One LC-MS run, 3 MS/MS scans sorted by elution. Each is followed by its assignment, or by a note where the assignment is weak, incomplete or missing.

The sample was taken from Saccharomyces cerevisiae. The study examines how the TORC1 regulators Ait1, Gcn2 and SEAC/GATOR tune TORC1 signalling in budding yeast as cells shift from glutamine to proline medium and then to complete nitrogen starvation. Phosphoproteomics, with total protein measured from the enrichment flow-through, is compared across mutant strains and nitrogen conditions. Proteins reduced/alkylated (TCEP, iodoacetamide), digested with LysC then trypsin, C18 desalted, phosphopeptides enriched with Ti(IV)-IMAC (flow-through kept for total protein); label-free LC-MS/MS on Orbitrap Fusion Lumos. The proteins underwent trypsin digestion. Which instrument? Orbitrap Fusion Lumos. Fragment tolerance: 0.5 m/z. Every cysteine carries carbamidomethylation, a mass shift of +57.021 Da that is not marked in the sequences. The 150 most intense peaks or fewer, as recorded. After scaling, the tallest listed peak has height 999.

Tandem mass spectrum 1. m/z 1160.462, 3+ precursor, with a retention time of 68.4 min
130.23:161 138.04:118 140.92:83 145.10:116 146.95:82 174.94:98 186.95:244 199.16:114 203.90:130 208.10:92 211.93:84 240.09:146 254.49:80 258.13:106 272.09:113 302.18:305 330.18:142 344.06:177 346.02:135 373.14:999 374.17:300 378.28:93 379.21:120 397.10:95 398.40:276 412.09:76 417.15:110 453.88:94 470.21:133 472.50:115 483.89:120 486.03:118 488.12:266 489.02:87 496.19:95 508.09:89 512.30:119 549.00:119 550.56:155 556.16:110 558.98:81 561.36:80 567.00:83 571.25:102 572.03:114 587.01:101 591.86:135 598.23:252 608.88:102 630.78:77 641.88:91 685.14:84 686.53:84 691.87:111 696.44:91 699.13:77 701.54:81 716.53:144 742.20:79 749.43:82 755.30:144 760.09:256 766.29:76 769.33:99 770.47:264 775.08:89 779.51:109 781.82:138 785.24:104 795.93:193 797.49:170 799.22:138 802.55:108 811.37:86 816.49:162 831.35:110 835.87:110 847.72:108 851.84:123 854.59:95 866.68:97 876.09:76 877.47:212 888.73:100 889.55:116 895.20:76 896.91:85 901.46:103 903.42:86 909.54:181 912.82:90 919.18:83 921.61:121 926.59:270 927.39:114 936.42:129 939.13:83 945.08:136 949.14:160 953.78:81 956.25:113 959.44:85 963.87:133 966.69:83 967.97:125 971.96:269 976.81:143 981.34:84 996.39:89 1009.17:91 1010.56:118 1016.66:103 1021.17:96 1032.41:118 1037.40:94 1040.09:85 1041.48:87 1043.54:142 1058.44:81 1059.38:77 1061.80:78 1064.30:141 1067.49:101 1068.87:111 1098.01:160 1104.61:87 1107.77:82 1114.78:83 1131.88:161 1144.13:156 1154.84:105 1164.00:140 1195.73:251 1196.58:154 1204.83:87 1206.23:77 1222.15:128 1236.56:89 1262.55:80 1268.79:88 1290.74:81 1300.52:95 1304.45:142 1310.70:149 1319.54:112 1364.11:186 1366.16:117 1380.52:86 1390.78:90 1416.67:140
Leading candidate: ADDDVSNNDEEVEN(+0.98)GLDHGNS(+79.97)NDRNNADPEK
Probability: 0.25
Runners-up: ADDDVSNNDEEVENGLDHGNS(+79.97)NDRN(+0.98)NADPEK (0.05); ADDDVSNNDEEVENGLDHGNS(+79.97)NDRNN(+0.98)ADPEK (0.05)
Identified fragments, assuming the first: 146.95 is y1; 186.95 is b2; 302.18 is b3 or b6^2+; 373.14 is y3; 374.17 is y3 iso1; 417.15 is b4; 488.12 is y4; 489.02 is y4 iso1; 699.13 is b7-18; 831.35 is b8; 1058.44 is y9; 1061.80 is b20-18^2+

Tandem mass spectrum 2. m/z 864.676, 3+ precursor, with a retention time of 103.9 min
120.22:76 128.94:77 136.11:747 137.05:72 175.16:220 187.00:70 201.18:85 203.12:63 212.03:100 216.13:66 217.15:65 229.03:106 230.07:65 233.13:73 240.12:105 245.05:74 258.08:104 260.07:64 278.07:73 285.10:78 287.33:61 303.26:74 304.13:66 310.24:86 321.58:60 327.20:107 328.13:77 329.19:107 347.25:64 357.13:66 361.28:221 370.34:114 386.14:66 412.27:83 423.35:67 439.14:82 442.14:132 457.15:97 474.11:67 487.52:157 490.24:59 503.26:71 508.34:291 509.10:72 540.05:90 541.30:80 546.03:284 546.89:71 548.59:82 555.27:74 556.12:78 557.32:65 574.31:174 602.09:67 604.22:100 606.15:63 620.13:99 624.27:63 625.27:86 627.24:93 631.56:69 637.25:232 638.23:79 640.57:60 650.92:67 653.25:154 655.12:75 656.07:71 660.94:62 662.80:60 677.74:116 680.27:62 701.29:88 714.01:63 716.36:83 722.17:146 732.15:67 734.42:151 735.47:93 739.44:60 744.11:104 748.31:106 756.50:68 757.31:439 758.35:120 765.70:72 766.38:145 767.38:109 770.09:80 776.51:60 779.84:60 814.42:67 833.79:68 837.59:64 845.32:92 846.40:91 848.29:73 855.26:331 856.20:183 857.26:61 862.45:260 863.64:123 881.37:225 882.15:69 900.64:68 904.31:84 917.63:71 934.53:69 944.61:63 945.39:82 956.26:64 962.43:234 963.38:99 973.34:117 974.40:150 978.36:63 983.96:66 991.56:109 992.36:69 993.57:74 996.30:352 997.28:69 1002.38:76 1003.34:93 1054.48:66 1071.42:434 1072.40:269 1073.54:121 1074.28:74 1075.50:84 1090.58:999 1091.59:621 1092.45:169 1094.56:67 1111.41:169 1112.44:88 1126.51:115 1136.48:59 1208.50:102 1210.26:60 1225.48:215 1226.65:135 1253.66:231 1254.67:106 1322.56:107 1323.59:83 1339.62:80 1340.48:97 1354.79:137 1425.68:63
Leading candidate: RTS(+79.97)DLSDFSYNNDDDEEFGER at M+1
Probability: 0.70
Runners-up: RT(+79.97)SDLSDFSYNNDDDEEFGER at M+1 (0.25)
The fragments leave the site open.
Identified fragments, assuming the first: 120.22 is immonium F; 136.11 is immonium Y; 175.16 is y1; 240.12 is b2-18; 258.08 is b2; 278.07 is b5-98^2+; 321.58 is b6-98^2+; 327.20 is b3-98 or b5^2+; 361.28 is y3; 442.14 is b4-98; 490.24 is y4-18; 508.34 is y4; 555.27 is b5-98; 625.27 is a5; 627.24 is b10^2+; 637.25 is y5; 638.23 is y5 iso1; 653.25 is b5; 748.31 is y6-18; 757.31 is b7-98; 758.35 is b7-98 iso1; 766.38 is y6; 855.26 is b7; 856.20 is b7 iso1; 881.37 is y7; 904.31 is b15-18^2+ or b8-98; 974.40 is a8; 993.57 is b17-98^2+; 996.30 is y8; 997.28 is y8 iso1; 1002.38 is b8; 1071.42 is b9-18; 1111.41 is y9; 1112.44 is y9 iso1; 1225.48 is y10; 1226.65 is y10 iso1; 1339.62 is y11

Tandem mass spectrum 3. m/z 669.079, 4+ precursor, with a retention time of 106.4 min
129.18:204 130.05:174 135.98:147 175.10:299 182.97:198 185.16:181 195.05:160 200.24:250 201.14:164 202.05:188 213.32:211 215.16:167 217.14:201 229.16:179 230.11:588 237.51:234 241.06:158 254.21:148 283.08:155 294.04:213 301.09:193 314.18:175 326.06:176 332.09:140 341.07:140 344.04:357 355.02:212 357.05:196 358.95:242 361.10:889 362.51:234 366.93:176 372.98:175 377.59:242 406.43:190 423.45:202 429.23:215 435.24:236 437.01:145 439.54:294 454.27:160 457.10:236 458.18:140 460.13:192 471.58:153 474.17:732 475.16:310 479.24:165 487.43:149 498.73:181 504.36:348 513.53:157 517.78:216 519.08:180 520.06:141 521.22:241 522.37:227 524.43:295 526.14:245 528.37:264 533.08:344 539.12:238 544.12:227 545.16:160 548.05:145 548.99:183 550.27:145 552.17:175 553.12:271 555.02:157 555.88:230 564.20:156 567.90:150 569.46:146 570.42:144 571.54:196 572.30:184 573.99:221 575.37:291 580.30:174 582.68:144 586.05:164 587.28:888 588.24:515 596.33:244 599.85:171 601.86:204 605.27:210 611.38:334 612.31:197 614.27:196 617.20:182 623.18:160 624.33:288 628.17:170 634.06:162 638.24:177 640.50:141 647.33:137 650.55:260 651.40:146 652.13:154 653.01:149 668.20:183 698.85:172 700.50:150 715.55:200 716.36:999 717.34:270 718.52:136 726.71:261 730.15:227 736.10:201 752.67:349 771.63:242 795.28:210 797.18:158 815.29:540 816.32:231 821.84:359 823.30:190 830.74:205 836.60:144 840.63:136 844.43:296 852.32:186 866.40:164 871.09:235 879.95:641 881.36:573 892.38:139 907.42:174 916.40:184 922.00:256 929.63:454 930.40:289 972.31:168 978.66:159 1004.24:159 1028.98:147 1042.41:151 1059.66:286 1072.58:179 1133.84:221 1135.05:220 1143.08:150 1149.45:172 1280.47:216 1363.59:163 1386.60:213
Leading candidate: TQNIVTDNRHDS(+79.97)PEAVVEIIGER at M+1
Probability: 0.75
Runners-up: TQNIVT(+79.97)DNRHDSPEAVVEIIGER at M+1 (0.25)
The fragments leave the site open.
Identified fragments, assuming the first: 175.10 is y1; 202.05 is a2; 230.11 is b2; 326.06 is b3-18; 344.04 is b3; 361.10 is y3; 474.17 is y4; 475.16 is y4 iso1; 587.28 is y5; 716.36 is y6; 717.34 is y6 iso1; 795.28 is b14-98^2+; 815.29 is y7; 816.32 is y7 iso1; 844.43 is b14^2+; 879.95 is b15^2+; 929.63 is b16^2+; 1042.41 is b9; 1363.59 is b12-98